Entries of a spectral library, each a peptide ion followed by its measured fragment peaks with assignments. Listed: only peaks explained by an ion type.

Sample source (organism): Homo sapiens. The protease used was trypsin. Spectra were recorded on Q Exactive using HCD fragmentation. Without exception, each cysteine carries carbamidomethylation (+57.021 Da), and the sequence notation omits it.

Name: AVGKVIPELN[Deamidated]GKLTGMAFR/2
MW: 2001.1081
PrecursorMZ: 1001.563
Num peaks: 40
120.08 3 immonium F
143.12 2 a2
171.11 3 b2
175.12 5 y1
186.12 22 int GK
213.16 2 int VI
285.19 4 int VGK
338.22 2 b4-18
356.23 14 b4
398.28 6 int GKVI
427.30 5 a5
437.29 13 b5-18
455.30 38 b5
540.39 9 a6
550.37 2 b6-18
568.38 43 b6
581.28 2 y5
682.33 2 y6
717.87 6 y13^2+
774.41 3 y14^2+
794.48 2 b8
795.41 1 y7
887.99 2 y16^2+
907.56 4 b9
916.50 3 y17^2+
917.01 4 y17^2+ iso1
923.51 2 y8
980.53 35 y9
992.55 2 precursor-18^2+
1022.59 3 b10
1077.54 2 y10-18
1095.56 17 y10
1208.65 6 y11
1337.69 3 y12
1416.72 5 y13-18
1417.72 5 y13-17
1434.74 100 y13
1530.81 1 y14-17
1547.82 18 y14
1646.89 7 y15
Reliability: 99%